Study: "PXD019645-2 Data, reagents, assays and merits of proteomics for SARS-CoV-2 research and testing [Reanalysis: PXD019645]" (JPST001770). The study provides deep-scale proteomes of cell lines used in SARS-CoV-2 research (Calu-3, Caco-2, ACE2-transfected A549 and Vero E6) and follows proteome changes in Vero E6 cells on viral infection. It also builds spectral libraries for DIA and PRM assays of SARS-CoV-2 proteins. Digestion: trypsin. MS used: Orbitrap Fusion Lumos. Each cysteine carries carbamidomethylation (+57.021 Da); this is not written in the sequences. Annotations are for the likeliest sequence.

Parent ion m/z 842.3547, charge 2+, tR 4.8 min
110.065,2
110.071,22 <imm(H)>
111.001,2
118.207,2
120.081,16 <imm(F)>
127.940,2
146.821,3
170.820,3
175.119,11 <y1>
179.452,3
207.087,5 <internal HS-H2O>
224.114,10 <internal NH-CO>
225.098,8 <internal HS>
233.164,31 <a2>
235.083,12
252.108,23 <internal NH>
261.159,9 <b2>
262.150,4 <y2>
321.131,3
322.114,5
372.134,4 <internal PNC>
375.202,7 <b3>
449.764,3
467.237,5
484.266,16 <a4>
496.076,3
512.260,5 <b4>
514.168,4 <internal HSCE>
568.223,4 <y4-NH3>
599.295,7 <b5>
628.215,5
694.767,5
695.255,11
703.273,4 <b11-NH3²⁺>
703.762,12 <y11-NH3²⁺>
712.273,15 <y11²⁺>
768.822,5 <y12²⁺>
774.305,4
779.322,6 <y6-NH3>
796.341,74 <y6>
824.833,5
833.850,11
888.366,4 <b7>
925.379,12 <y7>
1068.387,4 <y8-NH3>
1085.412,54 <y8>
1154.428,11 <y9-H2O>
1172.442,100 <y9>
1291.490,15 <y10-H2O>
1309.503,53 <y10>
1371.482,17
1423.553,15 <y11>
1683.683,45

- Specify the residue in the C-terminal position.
  Residue: arginine (R).

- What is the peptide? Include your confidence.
  1) FINHSCEPNCYSR, probability 99%

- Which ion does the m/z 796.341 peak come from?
  The peak at m/z 796.341 comes from y6, that is, the last 6 residues (PNCYSR), charge 1+.

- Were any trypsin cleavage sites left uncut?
  Count: 0.

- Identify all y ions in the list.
  y1, y2, y6, y7, y8, y9, y10, y11 and y12.